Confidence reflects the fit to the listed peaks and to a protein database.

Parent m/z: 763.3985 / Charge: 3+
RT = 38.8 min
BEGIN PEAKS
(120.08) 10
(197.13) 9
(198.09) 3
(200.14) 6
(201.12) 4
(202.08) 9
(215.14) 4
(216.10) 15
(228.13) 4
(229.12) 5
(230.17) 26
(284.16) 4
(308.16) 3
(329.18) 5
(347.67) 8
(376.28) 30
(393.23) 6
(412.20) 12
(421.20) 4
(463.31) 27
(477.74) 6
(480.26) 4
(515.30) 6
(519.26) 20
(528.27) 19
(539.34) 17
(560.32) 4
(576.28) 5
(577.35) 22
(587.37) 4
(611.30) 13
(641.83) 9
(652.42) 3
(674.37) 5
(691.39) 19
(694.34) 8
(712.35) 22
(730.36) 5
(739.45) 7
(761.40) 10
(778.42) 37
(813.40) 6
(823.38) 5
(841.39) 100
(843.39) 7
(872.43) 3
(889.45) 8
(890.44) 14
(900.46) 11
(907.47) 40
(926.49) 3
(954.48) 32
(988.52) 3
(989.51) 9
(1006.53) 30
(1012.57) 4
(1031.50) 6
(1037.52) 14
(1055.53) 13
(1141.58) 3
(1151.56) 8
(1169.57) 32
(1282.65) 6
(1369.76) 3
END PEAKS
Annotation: 197.13 int(IT-H2O); 198.09 int(TN-H2O); 200.14 int(NI-CO); 201.12 int(VE-CO); 215.14 int(IT); 216.10 int(TN); 228.13 int(NI); 229.12 int(VE); 230.17 cleaved tag; 329.18 int(ITN); 376.28 y1; 393.23 b1; 463.31 y2; 480.26 b2; 577.35 y3; 611.30 b3; 674.37 y4-NH3; 691.39 y4; 694.34 b4-H2O; 712.35 b4; 761.40 y5-NH3; 778.42 y5; 813.40 a5; 823.38 b5-H2O; 841.39 b5; 889.45 y6-H2O; 890.44 y6-NH3; 907.47 y6; 926.49 a6; 954.48 b6; 988.52 y7-H2O; 989.51 y7-NH3; 1006.53 y7; 1037.52 b7-H2O; 1055.53 b7; 1141.58 a8; 1151.56 b8-H2O; 1169.57 b8; 1282.65 b9
Peptide: [TMT6plex]-YSMTEITNIVESNNSK[TMT6plex] - 0.99
Modifications: a TMT 6/10/11-plex tag on the N-terminus and a TMT 6/10/11-plex tag on K16
Chemical formula: C92[13C]8H164N22[15N]2O34S
Matched intensity: 76%
Bond coverage: 15 of 15
Source protein: CBS domain-containing protein (EU348_18830, A0A411DS05)
Observed mass: 2287.174 Da

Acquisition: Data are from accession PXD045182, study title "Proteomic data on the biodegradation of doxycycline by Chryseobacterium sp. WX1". Sample organism: Chryseobacterium sp. P567. Sample details: strain: WX1; material: cells; time: 24 h; medium: doxycycline degradation medium. Protease for the digest: trypsin. Setup: Orbitrap Exploris 480, HCD.